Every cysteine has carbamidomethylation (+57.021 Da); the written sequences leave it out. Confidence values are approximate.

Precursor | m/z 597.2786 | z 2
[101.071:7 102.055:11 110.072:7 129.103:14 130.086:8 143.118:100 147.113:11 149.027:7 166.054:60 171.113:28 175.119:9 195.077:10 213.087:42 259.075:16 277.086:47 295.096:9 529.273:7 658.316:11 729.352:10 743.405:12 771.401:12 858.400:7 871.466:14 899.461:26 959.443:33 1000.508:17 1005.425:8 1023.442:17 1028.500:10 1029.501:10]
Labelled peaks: 166.05 y1 +M(+15.99) | 295.10 y2 +E | 1023.44 y8 | 171.11 b2 +AV | 529.27 b5 +SDR | 658.32 b6 +E | 771.40 b7 +L | 899.46 b8 +Q | 1028.50 b9 +E | 277.09 y2-H2O | 959.44 y8-CH4SO | 1005.43 y8-H2O | 143.12 a2 | 743.41 a7 | 871.47 a8 | 1000.51 a9 | 101.07 Q immonium | 102.06 E immonium | 1029.50 b9 isotope
Top candidate: AVSDRELQEM(+15.99) (0.99)
Chemical formula: C47H80N14O20S | Monoisotopic mass: 1192.5394 Da | Share of listed intensity explained: 76% | Cleavages seen: 6 of 9 | Source protein: Clusterin (CLU, Q29482) | Location: 24-33 | Observed mass: 1192.543 Da | Specificity: one end was not made by the enzyme

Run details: Derived from Equus caballus. Experimental condition: material: synovial fluid; extract: ProteoMiner depleted. Digestion protease: trypsin. Note that the instrument was Q Exactive.